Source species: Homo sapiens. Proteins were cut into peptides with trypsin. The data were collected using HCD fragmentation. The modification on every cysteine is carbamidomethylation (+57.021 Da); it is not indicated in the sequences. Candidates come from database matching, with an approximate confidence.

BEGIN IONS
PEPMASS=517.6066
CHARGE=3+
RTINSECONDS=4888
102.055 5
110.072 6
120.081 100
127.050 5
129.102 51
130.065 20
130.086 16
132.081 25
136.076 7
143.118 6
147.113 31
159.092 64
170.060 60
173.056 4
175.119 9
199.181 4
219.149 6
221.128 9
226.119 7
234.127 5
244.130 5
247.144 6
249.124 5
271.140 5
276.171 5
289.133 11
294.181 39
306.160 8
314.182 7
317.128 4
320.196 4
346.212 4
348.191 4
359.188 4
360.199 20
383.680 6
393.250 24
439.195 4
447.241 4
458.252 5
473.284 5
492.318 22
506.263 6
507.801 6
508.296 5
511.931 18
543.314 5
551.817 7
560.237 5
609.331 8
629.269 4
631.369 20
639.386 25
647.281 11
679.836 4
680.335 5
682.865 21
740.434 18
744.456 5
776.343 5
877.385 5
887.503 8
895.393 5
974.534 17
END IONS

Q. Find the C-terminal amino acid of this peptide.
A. Lysine, symbol K.

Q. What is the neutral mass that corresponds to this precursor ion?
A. The neutral mass is 1549.798 Da, from (m/z − 1.00728) × 3.

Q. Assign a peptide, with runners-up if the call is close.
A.
#1 WFDKSFTFVVFK (prob. 99%)

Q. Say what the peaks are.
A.
| m/z | ion |
|---|---|
| 147.113 | y1 |
| 294.181 | y2 |
| 393.250 | y3 |
| 492.318 | y4 |
| 639.386 | y5 |
| 320.196 | y5++ |
| 740.434 | y6 |
| 887.503 | y7 |
| 974.534 | y8 |
| 551.817 | y9++ |
| 609.331 | y10++ |
| 682.865 | y11++ |
| 129.102 | y1-H2O |
| 130.086 | y1-NH3 |
| 276.171 | y2-H2O |
| 647.281 | b5-NH3 |
| 895.393 | b7-NH3 |
| 306.160 | a2 |
| 511.931 | prec-NH3+++ |
| 219.149 | internal FV-CO |
| 221.128 | internal FT-CO |
| 244.130 | internal DK |
| 247.144 | internal FV |
| 249.124 | internal FT |
| 346.212 | internal FVV |
| 348.191 | internal TFV |
| 120.081 | imm. F |
| 159.092 | imm. W |

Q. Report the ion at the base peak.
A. The m/z 120.081 peak is imm. F, meaning the immonium ion of phenylalanine.

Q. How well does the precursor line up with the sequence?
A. theoretical_mz=517.6063; error=+0.7 ppm.